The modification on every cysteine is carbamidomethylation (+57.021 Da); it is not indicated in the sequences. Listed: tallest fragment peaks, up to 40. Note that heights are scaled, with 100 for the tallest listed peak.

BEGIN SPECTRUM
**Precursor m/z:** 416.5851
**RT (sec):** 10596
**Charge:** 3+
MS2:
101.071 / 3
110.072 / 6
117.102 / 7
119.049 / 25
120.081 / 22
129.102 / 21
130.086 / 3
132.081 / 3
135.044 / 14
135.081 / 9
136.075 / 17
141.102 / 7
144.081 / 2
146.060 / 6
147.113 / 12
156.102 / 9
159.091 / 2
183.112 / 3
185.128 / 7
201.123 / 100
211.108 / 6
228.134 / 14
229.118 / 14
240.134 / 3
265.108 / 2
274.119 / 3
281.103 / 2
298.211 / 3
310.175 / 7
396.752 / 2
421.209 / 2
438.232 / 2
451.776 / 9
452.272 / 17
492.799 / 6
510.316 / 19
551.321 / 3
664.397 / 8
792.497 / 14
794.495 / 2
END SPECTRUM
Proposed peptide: DIVQKLLQYK (confidence 0.99)
Modifications: none
Elemental formula: C58H98N14O16
Bonds covered: 7 of 9
From protein: Scaffold protein ILK (ILK, Q13418)
Protein positions: 81-90
Species: Homo sapiens
Neutral mass: 1246.733 Da
Stretches of unproven order: D1-I2, V3-Q4
Assignments: 147.113 y_1 +K, 310.175 y_2 +Y, 438.232 y_3 +Q, 551.321 y_4 +L, 664.397 y_5 +L, 792.497 y_6 +K, 396.752 y_6^2+, 510.316 y_8^2+ +VQ, 229.118 b_2 +DI, 129.102 y_1-18, 130.086 y_1-17, 421.209 y_3-17, 452.272 y_7-17^2+, 211.108 b_2-18, 201.123 a_2, 228.134 VQ internal, 101.071 Q immonium, 136.075 Y immonium

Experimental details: Taxonomy: Homo sapiens. Sample details: material: prostate tissue (FFPE); method: Super-SILAC spike-in, Q Exactive; extract: whole cell protein extract, FASP, SAX fractionated. The digest was prepared with trypsin. Spectra were acquired by HCD fragmentation.